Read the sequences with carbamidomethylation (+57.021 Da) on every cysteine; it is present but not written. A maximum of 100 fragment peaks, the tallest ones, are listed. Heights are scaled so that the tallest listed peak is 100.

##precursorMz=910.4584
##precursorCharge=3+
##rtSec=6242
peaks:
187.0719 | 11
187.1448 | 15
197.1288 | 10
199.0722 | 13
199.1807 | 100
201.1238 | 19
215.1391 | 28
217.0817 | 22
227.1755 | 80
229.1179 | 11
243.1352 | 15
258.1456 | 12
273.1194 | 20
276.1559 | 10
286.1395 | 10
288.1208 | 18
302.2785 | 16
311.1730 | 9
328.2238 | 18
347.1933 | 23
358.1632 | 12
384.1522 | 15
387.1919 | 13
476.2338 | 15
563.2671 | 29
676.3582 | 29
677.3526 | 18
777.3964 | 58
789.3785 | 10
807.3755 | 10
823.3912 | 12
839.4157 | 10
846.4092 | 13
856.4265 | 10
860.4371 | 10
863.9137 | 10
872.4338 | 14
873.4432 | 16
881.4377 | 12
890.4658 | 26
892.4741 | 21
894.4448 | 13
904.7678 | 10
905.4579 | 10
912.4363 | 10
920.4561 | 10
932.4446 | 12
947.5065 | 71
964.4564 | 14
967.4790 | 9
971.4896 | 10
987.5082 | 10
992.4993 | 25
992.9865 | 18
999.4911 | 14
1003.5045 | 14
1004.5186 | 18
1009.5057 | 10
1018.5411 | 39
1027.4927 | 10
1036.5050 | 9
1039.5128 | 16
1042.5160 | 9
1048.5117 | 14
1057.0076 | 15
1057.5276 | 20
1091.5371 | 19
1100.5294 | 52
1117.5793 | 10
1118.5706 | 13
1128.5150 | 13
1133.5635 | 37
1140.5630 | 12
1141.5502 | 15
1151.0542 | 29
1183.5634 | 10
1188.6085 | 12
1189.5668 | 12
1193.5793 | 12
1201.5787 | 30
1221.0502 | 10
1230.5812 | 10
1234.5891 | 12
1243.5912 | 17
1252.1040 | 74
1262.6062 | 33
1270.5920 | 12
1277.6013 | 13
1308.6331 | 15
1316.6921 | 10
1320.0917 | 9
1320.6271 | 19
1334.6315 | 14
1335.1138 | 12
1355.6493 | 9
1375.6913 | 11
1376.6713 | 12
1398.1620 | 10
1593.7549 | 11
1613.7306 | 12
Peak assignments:
276.1559 → y2+
347.1933 → y3+
476.2338 → y4+
563.2671 → y5+
676.3582 → y6+
777.3964 → y7+
890.4658 → y8+
947.5065 → y9+
1018.5411 → y10+
1133.5635 → y11+
1262.6062 → y12+
1375.6913 → y13+
1613.7306 → y15+
807.3755 → y15++
863.9137 → y16++
920.4561 → y17++
992.4993 → y19++
1057.0076 → y20++
1100.5294 → y21++
1151.0542 → y22++
1201.5787 → y23++
1252.1040 → y24++
1308.6331 → y25++
227.1755 → b2+
328.2238 → b3+
258.1456 → y2-H2O+
873.4432 → y8-NH3+
1048.5117 → y20-NH3++
1091.5371 → y21-H2O++
1243.5912 → y24-NH3++
872.4338 → b9-H2O+
199.1807 → a2+
904.7678 → precursor-NH3+++
187.0719 → DA internal
187.1448 → LT-CO internal
197.1288 → LT-H2O internal
199.0722 → SE-H2O internal
201.1238 → LS internal
215.1391 → LT internal
217.0817 → SE internal
243.1352 → LE internal
288.1208 → SEA internal
358.1632 → LED internal
Putative peptide: ILTTTSESGLLSELEDAGLTLSEAEK and a sodium ion in place of a proton (+21.982 Da), position not fixed by the fragments (probable, 90%)

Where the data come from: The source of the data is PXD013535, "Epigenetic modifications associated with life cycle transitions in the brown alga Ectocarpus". Origin (species): Ectocarpus siliculosus. Sample conditions: strain: Ec32; material: histones from isolated nuclei; extract: acid-extracted histones, SDS-PAGE gel band, protease digest. Digestion enzyme: trypsin. Instrument: Q Exactive HF-X, HCD.